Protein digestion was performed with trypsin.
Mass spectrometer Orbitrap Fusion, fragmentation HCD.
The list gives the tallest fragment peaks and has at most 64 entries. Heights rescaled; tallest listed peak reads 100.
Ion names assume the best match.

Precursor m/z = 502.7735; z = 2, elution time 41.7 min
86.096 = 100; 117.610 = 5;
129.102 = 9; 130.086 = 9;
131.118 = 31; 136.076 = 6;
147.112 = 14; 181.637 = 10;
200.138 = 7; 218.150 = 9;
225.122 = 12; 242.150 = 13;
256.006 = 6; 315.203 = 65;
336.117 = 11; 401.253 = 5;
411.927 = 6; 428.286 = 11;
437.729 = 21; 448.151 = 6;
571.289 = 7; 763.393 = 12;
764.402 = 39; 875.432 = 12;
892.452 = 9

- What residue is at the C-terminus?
  Lysine, written K.

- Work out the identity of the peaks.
  - immonium L/I, 86.096
- y1-H2O+, 129.102
- y1-NH3+, 130.086
- immonium Y, 136.076
- y1+, 147.112
- y2-H2O+, 200.138
- y2+, 218.150
- b2-NH3+, 225.122
- b2+, 242.150
- y3+, 315.203
- GYD internal, 336.117
- y4+, 428.286
- y7+, 763.393

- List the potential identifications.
  IQGYDIPAK, 0.99

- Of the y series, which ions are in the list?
  y1, y2, y3, y4 and y7.

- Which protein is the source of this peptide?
  Cytochrome P450 71B28 (CYP71B28, Q9SAE3), residues 380 to 388 (shared; other genes: 5).